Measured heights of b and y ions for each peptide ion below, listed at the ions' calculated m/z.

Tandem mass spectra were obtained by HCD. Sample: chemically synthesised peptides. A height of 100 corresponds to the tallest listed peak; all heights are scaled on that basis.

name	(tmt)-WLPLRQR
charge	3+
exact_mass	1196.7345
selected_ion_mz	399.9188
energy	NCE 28
mass|INTENSITY|Annotation
739.470|3|b4
669.415|5|y5
572.363|2|y4
529.334|100|b2
512.319|27|b6²⁺
459.279|3|y3
448.289|37|b5²⁺
416.250|62|b1
391.753|19|y6²⁺
335.211|18|y5²⁺
303.178|18|y2
286.685|2|y4²⁺
230.143|2|y3²⁺
175.119|35|y1

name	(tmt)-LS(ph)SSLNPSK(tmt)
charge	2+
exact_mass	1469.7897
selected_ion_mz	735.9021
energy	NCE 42
mass|INTENSITY|Annotation
961.552|6|y7
911.444|3|b6
874.520|6|y6
787.488|9|y5
674.403|25|y4
560.361|100|y3
510.253|2|b2
463.308|10|y2
376.276|40|y1
343.254|35|b1

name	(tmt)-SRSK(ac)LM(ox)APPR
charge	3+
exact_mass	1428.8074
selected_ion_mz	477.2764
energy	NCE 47
mass|INTENSITY|Annotation
560.335|88|b3
531.302|7|b7²⁺
495.784|19|b6²⁺
440.262|48|y4
422.266|35|b5²⁺
369.224|53|y3
365.724|18|b4²⁺
317.202|7|b1
280.671|7|b3²⁺
272.172|17|y2
237.155|14|b2²⁺
185.116|7|y3²⁺
175.119|100|y1

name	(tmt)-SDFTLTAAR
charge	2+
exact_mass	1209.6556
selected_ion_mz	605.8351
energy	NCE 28
mass|INTENSITY|Annotation
1036.551|8|b8
965.514|5|b7
894.468|9|y8
793.429|7|b5
779.441|18|y7
680.345|11|b4
632.373|4|y6
579.298|4|b3
432.229|28|b2
418.241|2|y4
317.193|7|y3
246.156|100|y2
175.119|47|y1

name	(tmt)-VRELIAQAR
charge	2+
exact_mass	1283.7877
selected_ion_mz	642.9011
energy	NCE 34
mass|INTENSITY|Annotation
1110.683|25|b8
555.845|25|b8²⁺
520.327|50|b7²⁺
175.119|100|y1

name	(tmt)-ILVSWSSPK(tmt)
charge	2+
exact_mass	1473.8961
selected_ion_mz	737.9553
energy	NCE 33
mass|INTENSITY|Annotation
1132.656|52|y8
1019.572|46|y7
1002.582|25|b7
920.504|93|y6
915.550|26|b6
833.472|32|y5
828.518|16|b5
647.393|61|y4
642.439|50|b4
560.361|34|y3
555.407|100|b3
473.328|96|y2
456.338|95|b2
376.276|13|y1
343.254|98|b1

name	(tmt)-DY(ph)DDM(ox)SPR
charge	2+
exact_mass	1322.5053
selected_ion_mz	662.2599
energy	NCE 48
mass|INTENSITY|Annotation
818.281|75|b4
703.254|49|b3
621.266|4|y5
588.227|15|b2
506.239|5|y4
359.204|38|y3
345.197|49|b1
272.172|100|y2
175.119|65|y1

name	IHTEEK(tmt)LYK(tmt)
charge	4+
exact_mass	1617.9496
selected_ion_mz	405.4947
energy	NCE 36
mass|INTENSITY|Annotation
652.423|5|y3
610.283|3|b5
539.339|62|y2
505.344|4|y4²⁺
484.274|17|b6²⁺
481.241|6|b4
376.276|100|y1
352.198|8|b3
270.173|2|y2²⁺
251.150|47|b2

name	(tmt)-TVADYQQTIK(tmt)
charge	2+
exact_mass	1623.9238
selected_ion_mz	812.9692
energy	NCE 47
mass|INTENSITY|Annotation
1035.531|4|b7
1009.588|1|y6
907.472|8|b6
846.525|2|y5
779.414|12|b5
718.466|4|y4
616.350|100|b4
598.330|3|y8²⁺
590.407|11|y3
501.323|21|b3
489.360|16|y2
430.286|40|b2
376.276|50|y1
331.218|89|b1

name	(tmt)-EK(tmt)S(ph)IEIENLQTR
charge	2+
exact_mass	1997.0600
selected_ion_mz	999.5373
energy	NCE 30
mass|INTENSITY|Annotation
1367.722|11|b7
1125.596|23|b5
1115.605|64|y9
1002.521|52|y8
912.481|15|b11²⁺
883.469|17|b3
820.435|23|y11²⁺
760.395|41|y6
716.471|55|b2
631.352|100|y5
517.309|17|y4
404.225|31|y3
359.213|40|b1
276.167|24|y2
175.119|60|y1

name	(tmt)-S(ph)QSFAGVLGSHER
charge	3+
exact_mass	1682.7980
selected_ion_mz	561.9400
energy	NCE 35
mass|INTENSITY|Annotation
986.455|10|b7
925.485|11|y9
887.386|39|b6
854.448|23|y8
830.365|10|b5
797.426|7|y7
759.328|11|b4
698.358|62|y6
612.259|15|b3
585.274|100|y5
528.253|12|y4
525.227|4|b2
463.246|2|y9²⁺
441.220|7|y3
427.728|4|y8²⁺
399.217|3|y7²⁺
397.169|5|b1
349.683|23|y6²⁺
304.162|6|y2
293.141|13|y5²⁺
264.630|5|y4²⁺
221.114|6|y3²⁺
175.119|17|y1

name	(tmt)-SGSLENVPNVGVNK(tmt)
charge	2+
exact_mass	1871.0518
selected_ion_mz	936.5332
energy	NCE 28
mass|INTENSITY|Annotation
1555.864|2|y13
1496.791|2|b13
1411.811|1|y11
1382.748|5|b12
1298.727|5|y10
1283.679|3|b11
1226.658|9|b10
1169.684|9|y9
1127.589|5|b9
1055.641|7|y8
956.573|100|y7
916.494|79|b7
859.520|5|y6
817.425|29|b6
745.477|7|y5
703.382|18|b5
646.409|24|y4
589.387|3|y3
574.340|8|b4
490.319|17|y2
461.256|7|b3
376.276|14|y1
374.224|3|b2
317.202|6|b1